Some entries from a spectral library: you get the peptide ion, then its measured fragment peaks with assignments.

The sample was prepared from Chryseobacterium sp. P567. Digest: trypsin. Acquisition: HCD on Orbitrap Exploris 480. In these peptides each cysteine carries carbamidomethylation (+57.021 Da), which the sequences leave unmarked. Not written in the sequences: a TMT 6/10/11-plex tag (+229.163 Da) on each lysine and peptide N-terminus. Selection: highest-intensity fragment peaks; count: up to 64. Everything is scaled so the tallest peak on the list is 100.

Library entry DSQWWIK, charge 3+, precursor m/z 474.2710
120.081	6	?
132.081	6	?
136.076	2	?
157.133	1	?
159.092	100	imm W
169.076	1	?
170.060	5	?
175.119	8	?
176.159	1	?
187.086	7	?
202.078	4	?
214.097	1	?
230.170	15	whole tag
248.180	1	?
270.671	1	?
271.123	2	?
272.175	2	?
273.119	3	?
283.122	2	?
329.710	2	y3-NH3++
333.215	8	?
342.171	1	?
345.196	5	b1+
351.176	5	?
358.229	2	?
359.250	1	y1-NH3+
361.211	41	?
375.272	2	?
376.275	55	y1+
404.234	2	a2+
414.217	1	b2-H2O+
431.248	1	?
432.229	10	b2+
446.300	10	?
449.255	9	?
457.239	1	?
457.297	2	?
488.357	2	?
489.359	51	y2+
523.344	9	?
530.277	1	?
532.292	14	a3+
540.334	2	?
542.276	3	b3-H2O+
558.344	6	?
559.284	2	?
560.287	48	b3+
577.312	1	?
617.309	3	?
622.412	3	?
671.429	3	?
675.439	14	y3+
701.344	3	?
702.377	2	?
718.371	15	a4+
729.341	1	b4-NH3+
746.366	22	b4+
751.454	1	?
759.399	2	?
775.393	1	?
800.470	5	?
803.386	3	?
904.450	1	a5+
932.445	2	b5+
Confidence: near certain, 98%

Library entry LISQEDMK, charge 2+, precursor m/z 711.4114
110.071	11	?
120.081	3	?
136.076	3	?
140.522	2	?
140.633	2	?
158.129	2	?
173.149	6	?
175.156	5	?
176.159	5	?
186.153	3	?
188.159	6	?
202.077	19	?
216.098	2	internal-SQ
230.170	100	whole tag
248.180	23	?
315.259	26	a1+
342.270	2	?
343.254	67	b1+
376.275	25	y1+
428.343	9	a2+
456.338	35	b2+
461.281	2	?
463.307	5	?
507.316	61	y2+
524.785	2	?
527.375	7	?
534.290	2	?
543.369	13	b3+
557.350	4	?
574.364	4	?
610.375	9	?
622.343	14	y3+
633.849	2	?
640.457	6	?
643.437	4	a4+
647.375	2	?
653.416	3	b4-H2O+
671.347	4	?
671.427	10	b4+
679.409	4	?
699.346	7	?
702.399	13	precursor-H2O++
723.458	5	?
725.438	3	?
751.385	14	y4+
772.475	3	a5+
800.470	14	b5+
812.430	4	?
860.515	3	?
862.416	5	y5-NH3+
879.442	12	y5+
915.497	47	b6+
959.495	2	?
966.474	49	y6+
1046.534	9	b7+
1064.546	7	?
1079.558	36	y7+
1174.622	6	?
1192.643	17	?
1246.667	7	?
1247.656	5	?
1249.664	5	?
1263.678	24	?
1264.680	58	?
Confidence: very likely, 90%

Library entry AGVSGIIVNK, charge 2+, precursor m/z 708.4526
110.071	3	?
120.081	2	?
136.075	2	?
139.754	2	?
139.865	4	?
175.156	4	?
176.160	5	?
188.160	6	?
202.078	16	?
230.170	80	whole tag
248.181	3	?
258.144	2	internal-SGI
273.212	15	a1+
301.207	25	b1+
313.244	3	?
330.233	2	a2+
330.270	3	?
333.194	2	?
358.229	24	b2+
376.275	25	y1+
414.234	3	?
429.302	22	a3+
457.297	34	b3+
473.291	5	y2-NH3+
490.318	38	y2+
516.334	4	a4+
544.329	17	b4+
545.340	2	?
583.339	2	b5-H2O+
589.387	35	y3+
601.351	26	b5+
629.890	1	?
685.447	3	y4-NH3+
685.944	3	?
686.439	19	a6+
693.449	2	?
699.448	10	precursor-H2O++
699.940	15	precursor-NH3++
702.471	30	y4+
714.434	45	b6+
769.461	1	?
799.523	4	a7+
802.485	2	?
815.554	6	y5+
827.517	40	b7+
872.575	16	y6+
898.588	2	a8+
926.585	26	b8+
942.581	2	y7-NH3+
958.573	2	?
959.607	37	y7+
1012.632	1	a9+
1040.629	11	b9+
1041.618	9	?
1058.650	12	?
1101.646	2	?
1115.696	21	y9+
1186.734	17	?
1228.756	1	?
1240.753	7	?
1241.748	9	?
1257.772	36	?
1258.772	100	?
1261.780	11	?
Confidence: near certain, 99%

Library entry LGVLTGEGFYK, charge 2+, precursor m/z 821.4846
110.071	17	?
120.081	13	imm F
136.075	18	imm Y
159.092	5	?
169.134	6	?
173.150	7	?
175.119	12	?
197.129	7	?
202.078	72	?
230.170	100	whole tag
248.180	11	?
273.213	5	?
301.206	12	?
315.259	14	a1+
343.254	26	b1+
376.275	37	y1+
400.276	17	b2+
414.291	8	?
430.286	5	?
459.313	6	?
471.348	12	a3+
473.328	9	?
474.240	12	?
475.346	5	?
485.330	6	?
489.361	4	?
499.344	24	b3+
539.340	11	y2+
575.287	17	?
593.382	5	?
612.429	17	b4+
614.310	6	?
646.359	11	?
658.336	5	?
658.403	9	?
674.352	30	?
690.403	6	?
708.362	5	?
713.477	8	b5+
743.430	14	y4+
772.443	7	?
793.421	14	?
799.471	5	?
812.476	10	precursor-H2O++
869.555	13	?
870.559	14	?
899.539	10	b7+
929.491	14	y6+
956.565	6	b8+
1030.541	18	y7+
1090.518	5	?
1091.523	7	?
1103.634	7	b9+
1143.624	18	y8+
1153.577	5	?
1228.711	5	?
1299.714	15	y10+
1412.802	9	?
1467.812	5	?
1483.865	9	?
1484.856	12	?
1485.834	21	?
1486.842	28	?
1487.842	29	?
Confidence: near certain, 99%